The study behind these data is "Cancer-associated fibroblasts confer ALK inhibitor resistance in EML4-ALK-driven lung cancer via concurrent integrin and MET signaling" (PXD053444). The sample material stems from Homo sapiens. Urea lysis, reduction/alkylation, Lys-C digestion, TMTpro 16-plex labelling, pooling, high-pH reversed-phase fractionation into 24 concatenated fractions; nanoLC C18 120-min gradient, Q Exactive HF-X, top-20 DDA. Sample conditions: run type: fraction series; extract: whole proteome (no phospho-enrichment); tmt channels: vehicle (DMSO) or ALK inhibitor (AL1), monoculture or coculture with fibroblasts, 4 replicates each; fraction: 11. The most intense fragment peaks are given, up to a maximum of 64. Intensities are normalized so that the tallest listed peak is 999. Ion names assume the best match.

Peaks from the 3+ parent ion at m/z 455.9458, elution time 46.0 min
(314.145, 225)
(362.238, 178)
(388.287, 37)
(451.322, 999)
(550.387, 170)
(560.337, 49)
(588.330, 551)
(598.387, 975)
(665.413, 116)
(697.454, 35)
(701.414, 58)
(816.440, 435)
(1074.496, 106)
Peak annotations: 451.322: y1, 588.330: b3, 816.440: b5, 362.238: b1, 550.387: y2, 665.413: y3, 701.414: b4, 560.337: a3
ID: [+304.2071]-GPEIDVK[+304.2071], probability 50%; [+304.2071]-GPELDVK[+304.2071], probability 50%
These differ only by I and L, which have the same mass.
Observed mass: 1364.816 Da